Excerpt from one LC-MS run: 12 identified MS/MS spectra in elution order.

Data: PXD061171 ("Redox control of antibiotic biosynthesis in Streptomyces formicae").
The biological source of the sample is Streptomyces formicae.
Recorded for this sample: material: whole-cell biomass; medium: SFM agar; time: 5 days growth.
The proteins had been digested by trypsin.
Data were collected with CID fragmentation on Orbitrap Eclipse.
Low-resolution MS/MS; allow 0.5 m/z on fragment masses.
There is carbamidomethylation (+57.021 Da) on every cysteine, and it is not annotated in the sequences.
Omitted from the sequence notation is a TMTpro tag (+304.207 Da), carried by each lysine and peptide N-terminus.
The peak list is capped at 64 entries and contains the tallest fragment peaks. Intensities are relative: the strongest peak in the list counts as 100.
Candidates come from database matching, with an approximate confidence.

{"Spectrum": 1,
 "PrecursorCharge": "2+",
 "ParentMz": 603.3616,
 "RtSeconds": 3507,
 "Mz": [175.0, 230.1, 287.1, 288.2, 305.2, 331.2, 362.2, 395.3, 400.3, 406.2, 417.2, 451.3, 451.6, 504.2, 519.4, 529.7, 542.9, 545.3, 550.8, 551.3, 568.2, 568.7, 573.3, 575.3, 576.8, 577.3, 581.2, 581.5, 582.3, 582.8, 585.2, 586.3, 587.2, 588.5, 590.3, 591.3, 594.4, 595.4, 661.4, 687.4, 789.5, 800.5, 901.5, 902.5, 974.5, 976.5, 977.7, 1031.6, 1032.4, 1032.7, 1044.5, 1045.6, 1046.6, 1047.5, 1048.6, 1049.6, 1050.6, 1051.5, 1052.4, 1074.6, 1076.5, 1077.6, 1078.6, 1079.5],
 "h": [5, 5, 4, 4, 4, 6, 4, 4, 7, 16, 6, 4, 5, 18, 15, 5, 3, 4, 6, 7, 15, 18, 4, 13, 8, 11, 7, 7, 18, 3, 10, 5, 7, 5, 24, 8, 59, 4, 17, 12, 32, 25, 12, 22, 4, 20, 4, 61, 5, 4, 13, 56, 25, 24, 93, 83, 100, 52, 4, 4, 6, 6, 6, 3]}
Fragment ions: 175.0 (y1+); 417.2 (y3+); 545.3 (y4+); 687.4 (y6+); 800.5 (y7+); 406.2 (b1+); 519.4 (b2+); 590.3 (b3+); 661.4 (b4+); 789.5 (b5+); 902.5 (b6+); 1031.6 (b7+); 287.1 (y2-NH3+); 400.3 (y3-NH3+); 594.4 (precursor-H2O++); 591.3 (b3+ M+1)
Best candidate: TLAAQLER (0.99)
Mods: only the fixed ones; Chemical formula: C46[13C]7H93N13[15N]2O16; Theoretical neutral mass: 1204.7100 Da; Precursor mass error: -1.1 ppm

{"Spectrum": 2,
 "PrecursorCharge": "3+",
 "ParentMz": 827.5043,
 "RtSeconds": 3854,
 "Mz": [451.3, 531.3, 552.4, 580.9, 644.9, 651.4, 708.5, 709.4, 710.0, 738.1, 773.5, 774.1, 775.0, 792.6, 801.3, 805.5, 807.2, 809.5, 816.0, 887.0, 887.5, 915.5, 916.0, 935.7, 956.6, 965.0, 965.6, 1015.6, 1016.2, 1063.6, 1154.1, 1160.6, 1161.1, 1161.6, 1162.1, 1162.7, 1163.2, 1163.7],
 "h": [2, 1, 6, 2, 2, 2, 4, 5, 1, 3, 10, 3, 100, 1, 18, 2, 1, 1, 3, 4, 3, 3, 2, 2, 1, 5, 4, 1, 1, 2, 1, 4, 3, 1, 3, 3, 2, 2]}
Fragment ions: 552.4 (y2+); 708.5 (y4+); 1063.6 (y8+); 816.0 (y13++); 580.9 (b5++); 644.9 (b6++); 709.4 (b7++); 738.1 (b8++); 773.5 (b9++); 887.0 (b11++); 915.5 (b12++); 965.0 (b13++)
Best candidate: NKPIVQEGALNGVTK (0.99)
Mods: only the fixed ones; Chemical formula: C92[13C]21H193N23[15N]6O31; Theoretical neutral mass: 2479.4944 Da; Precursor mass error: -1.3 ppm

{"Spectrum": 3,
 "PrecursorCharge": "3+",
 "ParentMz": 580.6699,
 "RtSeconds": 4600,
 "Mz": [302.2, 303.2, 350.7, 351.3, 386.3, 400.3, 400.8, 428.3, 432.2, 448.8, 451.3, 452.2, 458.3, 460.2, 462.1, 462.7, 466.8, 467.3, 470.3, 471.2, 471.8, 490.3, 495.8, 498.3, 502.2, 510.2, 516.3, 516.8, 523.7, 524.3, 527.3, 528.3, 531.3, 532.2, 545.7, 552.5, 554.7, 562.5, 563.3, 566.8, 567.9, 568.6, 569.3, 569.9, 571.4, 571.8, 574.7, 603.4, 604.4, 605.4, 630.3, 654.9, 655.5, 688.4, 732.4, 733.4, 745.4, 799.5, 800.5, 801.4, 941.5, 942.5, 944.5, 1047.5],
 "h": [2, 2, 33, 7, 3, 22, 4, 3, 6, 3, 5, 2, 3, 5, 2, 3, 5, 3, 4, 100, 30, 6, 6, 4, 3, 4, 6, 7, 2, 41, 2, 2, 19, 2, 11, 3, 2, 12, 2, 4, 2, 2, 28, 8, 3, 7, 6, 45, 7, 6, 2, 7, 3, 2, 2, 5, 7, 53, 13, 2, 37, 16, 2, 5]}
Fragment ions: 432.2 (y3+); 531.3 (y4+); 630.3 (y5+); 745.4 (y6+); 941.5 (y8+); 471.2 (y8++); 569.3 (y10++); 490.3 (b3+); 603.4 (b4+); 350.7 (b5++); 799.5 (b6+); 400.3 (b6++); 448.8 (b7++); 498.3 (b8++); 654.9 (b11++); 532.2 (y4+ M+1); 604.4 (b4+ M+1); 800.5 (b6+ M+1); 942.5 (y8+ M+1)
Best candidate: GGALPVPVDVVEQR (0.99)
Mods: only the fixed ones; Chemical formula: C71[13C]7H131N19[15N]2O23; Theoretical neutral mass: 1738.9902 Da; Precursor mass error: -1.4 ppm

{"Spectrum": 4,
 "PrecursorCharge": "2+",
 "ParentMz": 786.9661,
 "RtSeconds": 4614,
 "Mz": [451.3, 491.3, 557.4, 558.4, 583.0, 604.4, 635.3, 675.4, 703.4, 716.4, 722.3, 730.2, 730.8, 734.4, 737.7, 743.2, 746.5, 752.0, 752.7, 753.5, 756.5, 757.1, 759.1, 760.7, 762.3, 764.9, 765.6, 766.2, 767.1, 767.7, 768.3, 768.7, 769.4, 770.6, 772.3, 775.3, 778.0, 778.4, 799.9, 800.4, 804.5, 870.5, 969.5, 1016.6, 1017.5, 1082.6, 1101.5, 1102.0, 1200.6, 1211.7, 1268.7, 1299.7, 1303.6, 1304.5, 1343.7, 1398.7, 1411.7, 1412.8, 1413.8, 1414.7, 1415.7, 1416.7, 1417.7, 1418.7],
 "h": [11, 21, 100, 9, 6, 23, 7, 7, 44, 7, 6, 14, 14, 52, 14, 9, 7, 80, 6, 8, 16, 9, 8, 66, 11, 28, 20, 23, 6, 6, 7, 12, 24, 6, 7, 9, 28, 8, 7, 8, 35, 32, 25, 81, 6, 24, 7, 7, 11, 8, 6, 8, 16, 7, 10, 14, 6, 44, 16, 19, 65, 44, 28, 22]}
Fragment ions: 557.4 (y5+); 769.4 (y7+); 870.5 (y8+); 969.5 (y9+); 1082.6 (y10+); 1211.7 (y11+); 491.3 (b2+); 604.4 (b3+); 703.4 (b4+); 804.5 (b5+); 1016.6 (b7+); 1200.6 (b9+); 1299.7 (b10+); 1398.7 (b11+); 675.4 (a4+); 778.0 (precursor-H2O++); 558.4 (y5+ M+1); 770.6 (y7+ M+1); 1017.5 (b7+ M+1)
Best candidate: GELVTPDALVVR (0.99)
Mods: only the fixed ones; Chemical formula: C64[13C]7H122N16[15N]2O21; Theoretical neutral mass: 1571.9207 Da; Precursor mass error: -2.0 ppm

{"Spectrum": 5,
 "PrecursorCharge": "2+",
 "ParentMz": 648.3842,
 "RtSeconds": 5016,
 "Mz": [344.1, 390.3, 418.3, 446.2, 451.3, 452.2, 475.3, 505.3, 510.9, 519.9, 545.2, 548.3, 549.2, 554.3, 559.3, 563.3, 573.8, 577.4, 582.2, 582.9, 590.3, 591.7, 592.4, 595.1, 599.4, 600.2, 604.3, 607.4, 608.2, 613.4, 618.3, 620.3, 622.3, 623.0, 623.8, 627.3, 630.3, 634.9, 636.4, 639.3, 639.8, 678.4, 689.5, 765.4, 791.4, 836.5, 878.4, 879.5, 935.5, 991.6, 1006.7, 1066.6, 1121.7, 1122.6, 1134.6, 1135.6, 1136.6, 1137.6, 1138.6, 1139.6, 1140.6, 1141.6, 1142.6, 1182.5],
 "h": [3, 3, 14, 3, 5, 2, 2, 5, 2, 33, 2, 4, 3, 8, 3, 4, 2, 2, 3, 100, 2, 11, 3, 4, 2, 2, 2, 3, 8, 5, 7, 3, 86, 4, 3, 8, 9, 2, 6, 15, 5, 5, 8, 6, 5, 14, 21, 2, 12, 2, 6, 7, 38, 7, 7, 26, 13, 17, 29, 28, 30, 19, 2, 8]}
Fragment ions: 607.4 (y5+); 678.4 (y6+); 791.4 (y7+); 878.4 (y8+); 418.3 (b1+); 505.3 (b2+); 618.3 (b3+); 689.5 (b4+); 836.5 (b5+); 935.5 (b6+); 1006.7 (b7+); 1121.7 (b8+); 344.1 (y3-NH3+); 390.3 (a1+); 639.3 (precursor-H2O++); 879.5 (y8+ M+1); 1122.6 (b8+ M+1)
Best candidate: LSLAFVADR (0.99)
Mods: only the fixed ones; Chemical formula: C53[13C]7H99N13[15N]2O16; Theoretical neutral mass: 1294.7570 Da; Precursor mass error: -2.4 ppm

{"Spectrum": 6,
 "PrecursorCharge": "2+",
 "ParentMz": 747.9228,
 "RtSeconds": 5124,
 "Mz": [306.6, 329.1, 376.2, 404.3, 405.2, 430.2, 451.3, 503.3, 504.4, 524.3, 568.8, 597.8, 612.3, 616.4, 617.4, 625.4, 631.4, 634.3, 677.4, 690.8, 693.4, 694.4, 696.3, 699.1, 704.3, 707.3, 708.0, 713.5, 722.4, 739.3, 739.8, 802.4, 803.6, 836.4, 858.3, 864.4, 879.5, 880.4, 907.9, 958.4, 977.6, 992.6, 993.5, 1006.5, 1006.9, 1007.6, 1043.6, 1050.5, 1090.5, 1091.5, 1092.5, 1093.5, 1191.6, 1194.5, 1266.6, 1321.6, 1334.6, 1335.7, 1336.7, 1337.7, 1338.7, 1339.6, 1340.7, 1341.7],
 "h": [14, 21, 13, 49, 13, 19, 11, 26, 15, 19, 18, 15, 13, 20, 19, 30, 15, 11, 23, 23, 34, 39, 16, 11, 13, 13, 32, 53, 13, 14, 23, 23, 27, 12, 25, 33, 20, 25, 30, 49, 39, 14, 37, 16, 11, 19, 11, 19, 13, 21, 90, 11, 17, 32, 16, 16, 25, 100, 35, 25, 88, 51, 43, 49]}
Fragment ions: 693.4 (y5+); 879.5 (y7+); 992.6 (y8+); 1091.5 (y9+); 404.3 (b1+); 503.3 (b2+); 616.4 (b3+); 802.4 (b5+); 1006.5 (b7+); 376.2 (a1+); 405.2 (b1+ M+1)
Best candidate: VVLGEGFWQR (0.90)
Mods: only the fixed ones; Chemical formula: C64[13C]7H108N16[15N]2O17; Theoretical neutral mass: 1493.8315 Da; Precursor mass error: -0.3 ppm

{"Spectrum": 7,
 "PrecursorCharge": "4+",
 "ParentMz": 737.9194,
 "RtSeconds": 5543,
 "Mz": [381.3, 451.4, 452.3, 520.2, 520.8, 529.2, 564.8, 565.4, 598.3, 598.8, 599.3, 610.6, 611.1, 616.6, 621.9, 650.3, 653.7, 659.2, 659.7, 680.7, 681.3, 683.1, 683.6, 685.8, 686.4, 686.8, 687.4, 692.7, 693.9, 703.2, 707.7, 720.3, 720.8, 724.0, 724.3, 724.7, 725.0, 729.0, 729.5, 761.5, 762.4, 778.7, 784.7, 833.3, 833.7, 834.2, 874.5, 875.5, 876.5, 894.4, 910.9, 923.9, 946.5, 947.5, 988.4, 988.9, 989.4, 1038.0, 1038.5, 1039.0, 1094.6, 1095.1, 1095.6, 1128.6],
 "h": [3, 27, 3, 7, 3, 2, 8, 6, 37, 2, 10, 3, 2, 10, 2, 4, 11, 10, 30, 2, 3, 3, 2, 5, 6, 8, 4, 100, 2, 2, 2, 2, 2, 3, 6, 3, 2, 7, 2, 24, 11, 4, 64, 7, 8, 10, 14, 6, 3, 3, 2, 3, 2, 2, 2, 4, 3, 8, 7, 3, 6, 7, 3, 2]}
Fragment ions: 451.4 (y1+); 598.3 (y2+); 761.5 (y3+); 874.5 (y4+); 565.4 (b2+); 894.4 (b5+); 1128.6 (b7+); 564.8 (b7++); 1038.0 (b13++); 1094.6 (b14++); 762.4 (y3+ M+1); 875.5 (y4+ M+1)
Best candidate: FLEVTYANGDKEVLYFK (0.99)
Mods: only the fixed ones; Chemical formula: C121[13C]21H217N23[15N]6O37; Theoretical neutral mass: 2947.6517 Da; Precursor mass error: -1.1 ppm

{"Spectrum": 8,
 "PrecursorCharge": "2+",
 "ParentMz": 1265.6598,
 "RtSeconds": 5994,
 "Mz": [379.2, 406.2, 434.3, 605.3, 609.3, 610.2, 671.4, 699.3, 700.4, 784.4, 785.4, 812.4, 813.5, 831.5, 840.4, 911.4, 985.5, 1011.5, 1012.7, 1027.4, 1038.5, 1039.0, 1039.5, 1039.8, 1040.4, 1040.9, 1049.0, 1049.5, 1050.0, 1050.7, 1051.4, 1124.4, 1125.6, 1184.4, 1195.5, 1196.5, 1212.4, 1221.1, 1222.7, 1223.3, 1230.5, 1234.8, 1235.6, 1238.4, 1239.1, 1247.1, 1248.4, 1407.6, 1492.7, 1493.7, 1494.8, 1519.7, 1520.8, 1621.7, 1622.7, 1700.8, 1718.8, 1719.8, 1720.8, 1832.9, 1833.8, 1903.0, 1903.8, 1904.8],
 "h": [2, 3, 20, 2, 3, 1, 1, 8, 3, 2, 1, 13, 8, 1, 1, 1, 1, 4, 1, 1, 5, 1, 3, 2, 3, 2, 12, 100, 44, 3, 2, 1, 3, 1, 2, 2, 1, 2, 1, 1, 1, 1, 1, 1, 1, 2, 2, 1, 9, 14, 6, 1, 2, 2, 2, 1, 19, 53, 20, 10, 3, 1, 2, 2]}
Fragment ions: 609.3 (y4+); 1011.5 (y8+); 1492.7 (y13+); 1621.7 (y14+); 1718.8 (y15+); 1049.5 (y19++); 434.3 (b1+); 699.3 (b4+); 812.4 (b5+); 1038.5 (b7+); 1903.8 (b16-H2O+); 406.2 (a1+); 610.2 (y4+ M+1); 700.4 (b4+ M+1); 813.5 (b5+ M+1); 1622.7 (y14+ M+1); 1904.8 (b16-H2O+ M+1)
Best candidate: EPPALPEPEAALTATETFWR (0.99)
Mods: only the fixed ones; Chemical formula: C110[13C]7H177N25[15N]2O35; Theoretical neutral mass: 2529.3076 Da; Precursor mass error: -1.0 ppm

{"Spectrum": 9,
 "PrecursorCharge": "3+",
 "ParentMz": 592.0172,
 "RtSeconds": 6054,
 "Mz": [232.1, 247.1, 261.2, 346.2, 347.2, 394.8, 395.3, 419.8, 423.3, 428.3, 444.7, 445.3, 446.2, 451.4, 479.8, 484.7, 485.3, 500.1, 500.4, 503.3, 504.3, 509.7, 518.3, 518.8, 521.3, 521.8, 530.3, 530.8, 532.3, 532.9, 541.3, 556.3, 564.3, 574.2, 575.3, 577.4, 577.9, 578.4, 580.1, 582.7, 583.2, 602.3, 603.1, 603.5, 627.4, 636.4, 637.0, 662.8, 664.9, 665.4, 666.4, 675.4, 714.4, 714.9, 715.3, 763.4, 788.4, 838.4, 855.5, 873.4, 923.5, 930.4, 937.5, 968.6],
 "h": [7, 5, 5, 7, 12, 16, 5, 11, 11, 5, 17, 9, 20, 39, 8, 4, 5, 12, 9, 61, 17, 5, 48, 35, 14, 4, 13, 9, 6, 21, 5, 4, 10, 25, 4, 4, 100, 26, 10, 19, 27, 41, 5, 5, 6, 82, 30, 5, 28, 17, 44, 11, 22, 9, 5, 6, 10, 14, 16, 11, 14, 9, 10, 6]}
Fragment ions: 232.1 (y2+); 347.2 (y3+); 446.2 (y4+); 503.3 (y5+); 602.3 (y6+); 873.4 (y9+); 675.4 (b4+); 788.4 (b5+); 451.4 (b6++); 479.8 (b7++); 530.3 (b8++); 636.4 (b10++); 664.9 (b11++); 714.4 (b12++); 968.6 (y10-H2O+); 541.3 (y11-H2O++); 521.3 (b8-H2O++); 577.9 (b9-H2O++); 627.4 (b10-H2O++); 504.3 (y5+ M+1); 603.1 (y6+ M+1)
Best candidate: DAAILLGTLVGVDGR (0.99)
Mods: only the fixed ones; Chemical formula: C72[13C]7H137N19[15N]2O24; Theoretical neutral mass: 1773.0321 Da; Precursor mass error: -1.3 ppm

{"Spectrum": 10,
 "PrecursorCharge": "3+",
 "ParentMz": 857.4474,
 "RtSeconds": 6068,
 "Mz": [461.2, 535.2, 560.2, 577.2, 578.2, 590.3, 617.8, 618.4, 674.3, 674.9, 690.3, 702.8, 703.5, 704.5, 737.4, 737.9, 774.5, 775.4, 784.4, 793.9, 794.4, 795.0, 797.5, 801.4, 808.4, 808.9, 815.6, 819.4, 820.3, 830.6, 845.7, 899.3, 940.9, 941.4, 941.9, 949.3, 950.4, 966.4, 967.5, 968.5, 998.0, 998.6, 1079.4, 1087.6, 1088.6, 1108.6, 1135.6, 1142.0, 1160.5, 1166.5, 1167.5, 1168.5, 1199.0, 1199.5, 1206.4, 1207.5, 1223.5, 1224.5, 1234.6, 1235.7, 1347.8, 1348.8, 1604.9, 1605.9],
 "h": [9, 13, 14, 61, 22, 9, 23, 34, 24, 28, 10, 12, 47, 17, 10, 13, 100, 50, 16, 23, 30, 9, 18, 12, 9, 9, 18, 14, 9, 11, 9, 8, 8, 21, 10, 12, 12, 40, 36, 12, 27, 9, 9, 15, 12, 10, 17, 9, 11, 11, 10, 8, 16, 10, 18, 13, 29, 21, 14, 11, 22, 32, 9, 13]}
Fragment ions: 577.2 (y4+); 690.3 (y5+); 819.4 (y6+); 966.4 (y7+); 1079.4 (y8+); 1166.5 (y9+); 1223.5 (y10+); 590.3 (b3+); 703.5 (b4+); 774.5 (b5+); 1087.6 (b8+); 1234.6 (b9+); 1347.8 (b10+); 674.9 (b10++); 1604.9 (b13+); 940.9 (b15++); 998.0 (b16++); 1142.0 (b18++); 560.2 (y4-NH3+); 801.4 (y6-H2O+); 737.4 (b12-H2O++); 793.9 (b13-H2O++); 578.2 (y4+ M+1); 704.5 (b4+ M+1); 775.4 (b5+ M+1); 820.3 (y6+ M+1); 1088.6 (b8+ M+1); 1224.5 (y10+ M+1); 1235.7 (b9+ M+1)
Best candidate: ATILAPSEFIGSIM(ox)ELCQNR (0.99)
Mods: oxidation on M14; Chemical formula: C105[13C]7H185N27[15N]2O35S2; Theoretical neutral mass: 2569.3205 Da; Precursor mass error: -0.0 ppm

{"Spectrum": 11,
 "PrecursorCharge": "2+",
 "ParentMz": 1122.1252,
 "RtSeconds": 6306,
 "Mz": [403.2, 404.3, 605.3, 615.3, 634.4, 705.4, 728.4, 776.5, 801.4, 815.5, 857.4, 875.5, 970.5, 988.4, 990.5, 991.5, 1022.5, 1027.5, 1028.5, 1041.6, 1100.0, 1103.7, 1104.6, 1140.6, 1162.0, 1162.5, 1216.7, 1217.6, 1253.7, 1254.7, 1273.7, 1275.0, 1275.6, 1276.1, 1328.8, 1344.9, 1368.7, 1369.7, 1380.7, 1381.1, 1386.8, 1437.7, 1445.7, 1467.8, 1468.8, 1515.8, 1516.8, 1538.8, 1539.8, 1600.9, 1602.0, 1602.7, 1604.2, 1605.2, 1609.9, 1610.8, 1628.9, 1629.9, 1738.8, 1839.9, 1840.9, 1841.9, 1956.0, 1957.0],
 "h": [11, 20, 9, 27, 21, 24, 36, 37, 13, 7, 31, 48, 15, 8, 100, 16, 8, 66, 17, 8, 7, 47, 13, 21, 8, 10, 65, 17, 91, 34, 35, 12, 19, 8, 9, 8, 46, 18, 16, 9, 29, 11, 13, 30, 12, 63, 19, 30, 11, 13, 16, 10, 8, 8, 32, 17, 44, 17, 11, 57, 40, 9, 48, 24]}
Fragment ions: 403.2 (y3+); 615.3 (y5+); 728.4 (y6+); 857.4 (y7+); 970.5 (y8+); 1027.5 (y9+); 1140.6 (y10+); 1253.7 (y11+); 1368.7 (y12+); 1467.8 (y13+); 1538.8 (y14+); 1609.9 (y15+); 1738.8 (y16+); 1839.9 (y17+); 404.3 (b1+); 634.4 (b3+); 705.4 (b4+); 776.5 (b5+); 875.5 (b6+); 990.5 (b7+); 1103.7 (b8+); 1216.7 (b9+); 1273.7 (b10+); 1386.8 (b11+); 1515.8 (b12+); 1628.9 (b13+); 1956.0 (b16+); 991.5 (b7+ M+1); 1028.5 (y9+ M+1); 1104.6 (b8+ M+1); 1217.6 (b9+ M+1); 1254.7 (y11+ M+1); 1369.7 (y12+ M+1); 1468.8 (y13+ M+1); 1516.8 (b12+ M+1); 1539.8 (y14+ M+1); 1610.8 (y15+ M+1); 1629.9 (b13+ M+1); 1957.0 (b16+ M+1)
Best candidate: VTEAAVDLLGLELPDDIR (0.99)
Mods: only the fixed ones; Chemical formula: C93[13C]7H168N22[15N]2O33; Theoretical neutral mass: 2242.2381 Da; Precursor mass error: -1.0 ppm

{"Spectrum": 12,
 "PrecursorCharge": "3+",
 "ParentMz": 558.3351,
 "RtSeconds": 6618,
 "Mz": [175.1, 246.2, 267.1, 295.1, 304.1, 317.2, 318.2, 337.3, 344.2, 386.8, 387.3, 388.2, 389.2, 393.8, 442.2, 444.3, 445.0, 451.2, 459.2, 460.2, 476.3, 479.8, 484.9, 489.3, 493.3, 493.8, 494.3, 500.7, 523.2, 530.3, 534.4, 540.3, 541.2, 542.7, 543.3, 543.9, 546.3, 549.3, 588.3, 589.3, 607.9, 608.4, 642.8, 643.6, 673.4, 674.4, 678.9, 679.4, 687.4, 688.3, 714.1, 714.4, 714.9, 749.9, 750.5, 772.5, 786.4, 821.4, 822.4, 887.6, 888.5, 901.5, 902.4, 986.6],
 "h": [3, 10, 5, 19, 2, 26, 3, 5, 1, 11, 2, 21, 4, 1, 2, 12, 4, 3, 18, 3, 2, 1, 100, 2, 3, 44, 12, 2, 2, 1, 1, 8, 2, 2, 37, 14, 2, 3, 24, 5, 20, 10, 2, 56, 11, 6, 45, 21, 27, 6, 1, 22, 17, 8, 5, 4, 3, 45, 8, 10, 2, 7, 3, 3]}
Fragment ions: 175.1 (y1+); 246.2 (y2+); 317.2 (y3+); 388.2 (y4+); 459.2 (y5+); 588.3 (y6+); 295.1 (y6++); 687.4 (y7+); 786.4 (y8+); 901.5 (y9+); 451.2 (y9++); 500.7 (y10++); 489.3 (b2+); 673.4 (b4+); 772.5 (b5+); 386.8 (b5++); 887.6 (b6+); 444.3 (b6++); 986.6 (b7+); 493.8 (b7++); 543.3 (b8++); 607.9 (b9++); 643.6 (b10++); 678.9 (b11++); 714.4 (b12++); 749.9 (b13++); 484.9 (b7-H2O++); 389.2 (y4+ M+1); 460.2 (y5+ M+1); 589.3 (y6+ M+1); 674.4 (b4+ M+1); 688.3 (y7+ M+1); 888.5 (b6+ M+1); 902.4 (y9+ M+1)
Best candidate: LAALVDVVEAAAAR (0.99)
Mods: only the fixed ones; Chemical formula: C68[13C]7H130N18[15N]2O22; Theoretical neutral mass: 1671.9844 Da; Precursor mass error: -0.6 ppm